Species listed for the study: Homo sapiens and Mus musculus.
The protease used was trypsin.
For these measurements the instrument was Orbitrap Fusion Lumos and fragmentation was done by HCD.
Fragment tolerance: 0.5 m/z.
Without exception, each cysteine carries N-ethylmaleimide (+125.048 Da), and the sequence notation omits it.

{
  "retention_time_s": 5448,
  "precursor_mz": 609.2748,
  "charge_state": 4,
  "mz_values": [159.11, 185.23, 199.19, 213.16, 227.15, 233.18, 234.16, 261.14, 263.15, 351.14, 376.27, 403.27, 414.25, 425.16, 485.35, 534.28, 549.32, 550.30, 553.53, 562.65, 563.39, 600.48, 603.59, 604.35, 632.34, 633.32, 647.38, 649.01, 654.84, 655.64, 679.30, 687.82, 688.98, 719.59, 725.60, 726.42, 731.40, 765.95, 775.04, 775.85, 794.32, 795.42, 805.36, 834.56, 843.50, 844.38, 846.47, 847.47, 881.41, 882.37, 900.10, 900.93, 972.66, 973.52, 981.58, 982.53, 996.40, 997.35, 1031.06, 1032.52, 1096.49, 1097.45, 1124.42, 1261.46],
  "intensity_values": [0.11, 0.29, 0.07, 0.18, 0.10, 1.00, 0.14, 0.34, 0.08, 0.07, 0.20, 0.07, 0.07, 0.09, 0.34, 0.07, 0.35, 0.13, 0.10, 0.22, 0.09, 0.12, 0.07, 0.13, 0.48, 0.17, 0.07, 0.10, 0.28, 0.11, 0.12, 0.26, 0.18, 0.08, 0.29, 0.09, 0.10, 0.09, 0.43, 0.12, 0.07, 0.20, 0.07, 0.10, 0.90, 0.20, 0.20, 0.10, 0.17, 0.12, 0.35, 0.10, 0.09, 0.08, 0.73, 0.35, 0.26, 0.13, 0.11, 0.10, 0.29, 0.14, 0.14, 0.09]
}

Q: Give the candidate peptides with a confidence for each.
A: FLLVYLHGDDHQDSDEFCR
Reliability: 99%

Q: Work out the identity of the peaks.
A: y2 403.27, y4 679.30, y5 794.32, y6 881.41, y7 996.40, y8 1124.42, y9 1261.46, y12(2+) 775.04, y13(2+) 843.50, y14(2+) 900.10, y14(3+) 600.48, y15(2+) 981.58, y15(3+) 654.84, y16(2+) 1031.06, y16(3+) 687.82, y17(3+) 725.60, b2 261.14, y12-18(2+) 765.95, y13-18(2+) 834.56, b6-18 731.40, a2 233.18, y13(3+) or y8(2+) 562.65, y6 iso1 882.37, y7 iso1 997.35